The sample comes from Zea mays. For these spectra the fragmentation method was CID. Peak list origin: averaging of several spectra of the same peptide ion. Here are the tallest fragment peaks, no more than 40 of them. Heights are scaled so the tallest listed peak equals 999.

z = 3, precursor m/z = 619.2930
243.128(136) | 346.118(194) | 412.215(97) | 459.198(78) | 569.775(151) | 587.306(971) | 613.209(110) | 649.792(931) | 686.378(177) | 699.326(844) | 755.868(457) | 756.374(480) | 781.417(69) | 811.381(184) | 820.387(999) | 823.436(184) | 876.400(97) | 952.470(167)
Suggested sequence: SEELVC(cam)WEHVPESVR
Conf.: 0.99
Competing matches: nothing close
Modifications: carbamidomethylation on C6
Cleavages seen: 9 of 14
Order not shown by the fragments: S1-E2, P11-R15
Peak labels: 820.387 -> y13^2 | 587.306 -> y5 | 649.792 -> y10^2 | 699.326 -> y11^2 | 756.374 -> y12^2 iso1 | 755.868 -> y12^2 | 346.118 -> b3 | 811.381 -> y13-H2O^2 | 823.436 -> y7 | 686.378 -> y6 | 952.470 -> y8 | 569.775 -> y9^2 | 243.128 -> EL internal | 613.209 -> C(cam)WEH internal | 412.215 -> y7^2 | 876.400 -> y14-NH3^2 | 459.198 -> b4